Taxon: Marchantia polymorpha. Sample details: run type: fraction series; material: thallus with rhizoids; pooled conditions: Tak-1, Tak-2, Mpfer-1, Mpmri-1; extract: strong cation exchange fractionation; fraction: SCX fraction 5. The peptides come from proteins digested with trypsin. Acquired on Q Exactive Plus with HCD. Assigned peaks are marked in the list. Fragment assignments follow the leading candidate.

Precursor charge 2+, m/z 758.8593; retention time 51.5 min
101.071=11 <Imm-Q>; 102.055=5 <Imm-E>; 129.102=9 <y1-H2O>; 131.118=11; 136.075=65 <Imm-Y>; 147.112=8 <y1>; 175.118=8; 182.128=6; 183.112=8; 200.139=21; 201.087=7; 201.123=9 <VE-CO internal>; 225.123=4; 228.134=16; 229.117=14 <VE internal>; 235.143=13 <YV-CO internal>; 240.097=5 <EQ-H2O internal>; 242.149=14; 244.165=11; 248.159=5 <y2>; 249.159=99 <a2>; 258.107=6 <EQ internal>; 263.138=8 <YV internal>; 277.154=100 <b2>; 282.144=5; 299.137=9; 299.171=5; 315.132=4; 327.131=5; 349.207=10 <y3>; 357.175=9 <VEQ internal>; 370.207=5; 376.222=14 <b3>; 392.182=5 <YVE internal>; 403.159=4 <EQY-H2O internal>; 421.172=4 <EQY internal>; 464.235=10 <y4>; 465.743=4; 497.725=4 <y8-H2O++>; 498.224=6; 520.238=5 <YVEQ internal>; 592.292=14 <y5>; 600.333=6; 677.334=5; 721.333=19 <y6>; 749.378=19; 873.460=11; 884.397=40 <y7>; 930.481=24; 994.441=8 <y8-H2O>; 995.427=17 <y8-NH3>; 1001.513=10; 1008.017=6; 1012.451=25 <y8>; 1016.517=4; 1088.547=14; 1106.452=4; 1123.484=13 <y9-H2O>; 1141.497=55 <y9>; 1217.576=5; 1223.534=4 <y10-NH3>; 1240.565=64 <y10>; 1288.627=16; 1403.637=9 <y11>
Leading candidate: IYVEQYEQDTTK (0.99)
Elemental formula: C67H101N15O25 | Precursor error: -3.5 ppm | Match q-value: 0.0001 | Organism: Marchantia polymorpha | Order not fixed by the main ion series: none
Probable co-eluting peptide: QVAESAGPVC(cam)ASALR (2+), giving y1 175.118, b2 228.134, b3 299.171, y6 677.334, y8 873.460, y9 930.481, y10 1001.513, y11 1088.547, y13 1288.627